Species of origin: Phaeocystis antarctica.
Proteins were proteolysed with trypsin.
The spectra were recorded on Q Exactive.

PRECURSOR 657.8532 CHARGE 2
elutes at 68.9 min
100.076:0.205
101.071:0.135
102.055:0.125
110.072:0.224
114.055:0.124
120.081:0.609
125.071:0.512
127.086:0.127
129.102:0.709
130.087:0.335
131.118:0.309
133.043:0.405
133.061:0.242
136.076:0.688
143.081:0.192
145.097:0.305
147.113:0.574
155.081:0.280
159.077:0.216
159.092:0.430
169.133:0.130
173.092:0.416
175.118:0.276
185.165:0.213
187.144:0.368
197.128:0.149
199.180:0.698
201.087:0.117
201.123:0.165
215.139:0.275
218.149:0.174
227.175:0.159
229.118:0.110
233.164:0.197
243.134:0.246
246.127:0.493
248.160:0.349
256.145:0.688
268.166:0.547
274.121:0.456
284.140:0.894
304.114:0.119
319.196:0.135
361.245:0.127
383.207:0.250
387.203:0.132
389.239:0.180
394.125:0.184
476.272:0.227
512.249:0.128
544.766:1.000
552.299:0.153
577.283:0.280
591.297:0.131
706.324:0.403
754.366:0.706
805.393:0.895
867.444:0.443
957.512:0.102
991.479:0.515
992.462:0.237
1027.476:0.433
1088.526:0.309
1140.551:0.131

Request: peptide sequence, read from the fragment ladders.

Taking the precursor at m/z 657.8532 with its charge of 2+, we get a neutral mass of 1313.692 Da.

y ladder from the C-terminus, baseline water + proton = 19.018:
y1 147.113: +128.095 = K
y2 218.149: +71.036 = A
y3 319.196: +101.047 = T
y5 577.283: +258.087 = possibly E + E
y6 706.324: +129.041 = E
y7 805.393: +99.069 = V
y8 991.479: +186.086 = W
y9 1088.526: +97.047 = P
Intact peptide (MH+) less the final y ion: 226.17 = possibly L/I + L/I

Result: [gap 226.17]PWVE[gap 258.087]TAK, incomplete where a mass is shown.

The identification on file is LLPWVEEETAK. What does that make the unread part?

- LL: calculated 226.168, observed 226.17
- EE: calculated 258.085, observed 258.087
Peptide mass: 1313.687 Da (calculated).

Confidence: 99%
Labelled peaks: {"y1+": 147.113, "y2+": 218.149, "y3+": 319.196, "y5+": 577.283, "y6+": 706.324, "y7+": 805.393, "y8+": 991.479, "y9+": 1088.526, "y9++": 544.766, "b2+": 227.175, "y1-H2O+": 129.102, "y1-NH3+": 130.087, "y2-NH3+": 201.123, "a2+": 199.180, "int PWV": 383.207, "int PWVE": 512.249, "imm. E": 102.055, "imm. W": 159.092}